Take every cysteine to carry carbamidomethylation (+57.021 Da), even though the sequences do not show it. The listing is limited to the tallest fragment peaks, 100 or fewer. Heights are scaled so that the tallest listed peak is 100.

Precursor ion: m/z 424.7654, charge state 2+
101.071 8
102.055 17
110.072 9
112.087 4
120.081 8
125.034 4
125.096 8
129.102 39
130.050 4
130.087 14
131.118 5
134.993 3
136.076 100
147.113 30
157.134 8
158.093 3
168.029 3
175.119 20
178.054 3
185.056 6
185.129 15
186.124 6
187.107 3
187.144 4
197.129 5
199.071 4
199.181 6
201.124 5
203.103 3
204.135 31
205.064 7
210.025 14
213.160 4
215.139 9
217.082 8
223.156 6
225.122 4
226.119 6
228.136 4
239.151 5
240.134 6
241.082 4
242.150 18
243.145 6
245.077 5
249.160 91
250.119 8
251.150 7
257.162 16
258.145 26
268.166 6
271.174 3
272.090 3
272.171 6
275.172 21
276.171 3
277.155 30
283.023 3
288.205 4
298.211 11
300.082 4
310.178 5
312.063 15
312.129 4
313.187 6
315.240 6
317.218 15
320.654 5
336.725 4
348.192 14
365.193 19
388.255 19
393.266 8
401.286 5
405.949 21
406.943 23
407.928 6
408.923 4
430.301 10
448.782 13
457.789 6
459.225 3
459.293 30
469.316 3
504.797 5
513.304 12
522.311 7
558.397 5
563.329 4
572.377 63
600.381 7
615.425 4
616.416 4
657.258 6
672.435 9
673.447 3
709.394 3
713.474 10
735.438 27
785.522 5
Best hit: LYIALQK, 0.50 or IYLALQK, 0.50
Peak assignments for the leading candidate: y1 = 147.113; y2 = 275.172; y3 = 388.255; y4 = 459.293; y5 = 572.377; y6 = 735.438; b2 = 277.155; y1-18 = 129.102; y1-17 = 130.087; y2-18 = 257.162; y2-17 = 258.145; a2 = 249.160; internal-IAL = 298.211; internal-ALQ = 313.187; internal-YIA = 348.192; immonium Q = 101.071; immonium Y = 136.076

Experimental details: Sample species: Homo sapiens. Sample details: material: sperm; extract: acid-extracted protamines, gel bands of protamine 1 and 2. Digestion protease: trypsin. Spectrometer: Orbitrap Fusion Lumos.